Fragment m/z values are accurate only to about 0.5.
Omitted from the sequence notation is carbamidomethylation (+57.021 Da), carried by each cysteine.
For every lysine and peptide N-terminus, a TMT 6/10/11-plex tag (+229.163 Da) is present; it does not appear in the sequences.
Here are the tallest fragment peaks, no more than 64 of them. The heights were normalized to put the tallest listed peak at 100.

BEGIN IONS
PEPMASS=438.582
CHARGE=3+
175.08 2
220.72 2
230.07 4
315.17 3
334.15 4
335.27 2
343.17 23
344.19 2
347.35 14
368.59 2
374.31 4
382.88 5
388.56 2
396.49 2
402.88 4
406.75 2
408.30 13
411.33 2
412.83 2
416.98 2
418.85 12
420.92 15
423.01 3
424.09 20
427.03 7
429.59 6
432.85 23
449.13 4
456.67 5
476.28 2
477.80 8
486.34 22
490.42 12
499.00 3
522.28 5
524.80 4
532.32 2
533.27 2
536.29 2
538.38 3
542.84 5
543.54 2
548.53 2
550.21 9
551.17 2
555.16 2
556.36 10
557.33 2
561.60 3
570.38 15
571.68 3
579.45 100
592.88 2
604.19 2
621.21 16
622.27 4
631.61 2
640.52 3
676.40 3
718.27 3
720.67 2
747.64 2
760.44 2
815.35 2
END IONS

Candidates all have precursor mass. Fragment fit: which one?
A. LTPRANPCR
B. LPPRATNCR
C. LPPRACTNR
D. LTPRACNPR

B, which is LPPRATNCR. The counts of b and y ions that match are 6 for A, 12 for B, 8 for C and 5 for D.

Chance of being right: 99%
Assignments: 315.17 a1; 343.17 b1; 347.35 b4^2; 382.88 b5^2; 432.85 precursor-H2O^3; 449.13 y3; 486.34 y8^2; 490.42 b7^2; 550.21 y4; 551.17 y4 M+1; 570.38 b8^2; 621.21 y5; 622.27 y5 M+1